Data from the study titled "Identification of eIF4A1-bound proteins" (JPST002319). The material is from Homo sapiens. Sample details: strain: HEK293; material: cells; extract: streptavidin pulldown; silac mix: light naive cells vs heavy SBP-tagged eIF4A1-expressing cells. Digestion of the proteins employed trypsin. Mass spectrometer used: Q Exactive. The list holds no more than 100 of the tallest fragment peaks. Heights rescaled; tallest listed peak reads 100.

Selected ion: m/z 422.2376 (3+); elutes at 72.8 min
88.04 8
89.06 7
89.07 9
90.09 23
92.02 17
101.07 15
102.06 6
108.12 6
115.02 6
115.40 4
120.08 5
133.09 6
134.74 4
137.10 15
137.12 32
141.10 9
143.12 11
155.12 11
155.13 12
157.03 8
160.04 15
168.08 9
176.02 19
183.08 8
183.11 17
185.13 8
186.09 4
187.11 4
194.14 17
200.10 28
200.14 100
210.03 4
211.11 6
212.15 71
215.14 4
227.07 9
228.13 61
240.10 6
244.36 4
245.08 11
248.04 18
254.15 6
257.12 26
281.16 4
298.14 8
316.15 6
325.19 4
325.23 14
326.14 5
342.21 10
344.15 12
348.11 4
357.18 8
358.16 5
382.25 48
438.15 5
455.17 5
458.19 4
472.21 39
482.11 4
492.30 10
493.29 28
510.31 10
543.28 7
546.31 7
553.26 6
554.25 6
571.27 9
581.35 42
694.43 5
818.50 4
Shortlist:
1. NIEDVIAQGIGK[Label:13C(6)15N(2)] (firm, 99%)
Modified residues: a heavy SILAC label on K12 | Chemical formula: C48[13C]6H93N13[15N]2O19 | Theoretical neutral mass: 1263.6914 Da | Precursor error: -0.4 ppm | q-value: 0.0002 | From protein: Large ribosomal subunit protein P2 (RPLP2, P05387) | Location: 50-61 | Observed mass: 1263.691 Da
Assignments: 155.13: y1 | 212.15: y2 | 325.23: y3 | 382.25: y4 | 510.31: y5 | 581.35: y6 | 694.43: y7 | 228.13: b2 | 357.18: b3 | 472.21: b4 | 571.27: b5 | 137.12: y1-H2O | 194.14: y2-H2O | 493.29: y5-NH3 | 211.11: b2-NH3 | 455.17: b4-NH3 | 553.26: b5-H2O | 200.14: a2 | 543.28: a5 | 185.13: int. IA | 186.09: int. QG | 200.10: int. AQ | 227.07: int. ED-H2O | 245.08: int. ED | 257.12: int. AQG | 326.14: int. EDV-H2O | 344.15: int. EDV | 358.16: int. IED | 88.04: immonium D | 101.07: immonium Q | 102.06: immonium E